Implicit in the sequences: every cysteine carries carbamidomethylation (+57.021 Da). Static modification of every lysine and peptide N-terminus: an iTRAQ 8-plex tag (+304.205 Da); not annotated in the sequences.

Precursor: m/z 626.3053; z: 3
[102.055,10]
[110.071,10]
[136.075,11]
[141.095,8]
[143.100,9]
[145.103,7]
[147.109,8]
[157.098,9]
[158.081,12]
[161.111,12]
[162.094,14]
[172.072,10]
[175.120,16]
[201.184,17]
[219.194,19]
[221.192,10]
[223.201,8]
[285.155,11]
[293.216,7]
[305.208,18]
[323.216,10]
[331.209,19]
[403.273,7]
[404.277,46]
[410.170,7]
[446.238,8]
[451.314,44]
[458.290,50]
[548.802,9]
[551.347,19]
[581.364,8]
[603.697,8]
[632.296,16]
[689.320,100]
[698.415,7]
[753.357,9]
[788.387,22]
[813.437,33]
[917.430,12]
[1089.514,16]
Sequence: VFFDM[+15.9949]EVGGEDVGR - 0.99
Elemental formula: C75[13C]7H125N20[15N]O27S; Precursor mass error: -2.1 ppm; Backbone bonds with an ion: 11 of 13; Precursor neutral mass: 1875.894 Da; Residues whose order the peaks leave open: G9-E10, V12-G13
Assignments:
  102.06 E immonium
  157.10 internal-VG
  175.12 y1
  331.21 y3
  404.28 b1
  410.17 internal-FFD
  446.24 y4
  551.35 b2
  632.30 y6
  689.32 y7
  698.42 b3
  788.39 y8
  813.44 b4
  917.43 y9
  1089.51 b6

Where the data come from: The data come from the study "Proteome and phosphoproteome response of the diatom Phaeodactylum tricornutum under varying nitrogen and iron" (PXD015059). Sample: Phaeodactylum tricornutum. Trypsin digestion, iTRAQ 8-plex labelling, fractionation, IMAC phosphopeptide enrichment for phospho runs, LC-MS/MS on LTQ Orbitrap Velos or Velos Pro. Sample details: material: cells. Proteins were digested with trypsin. Measurements were performed with LTQ Orbitrap Velos as the instrument.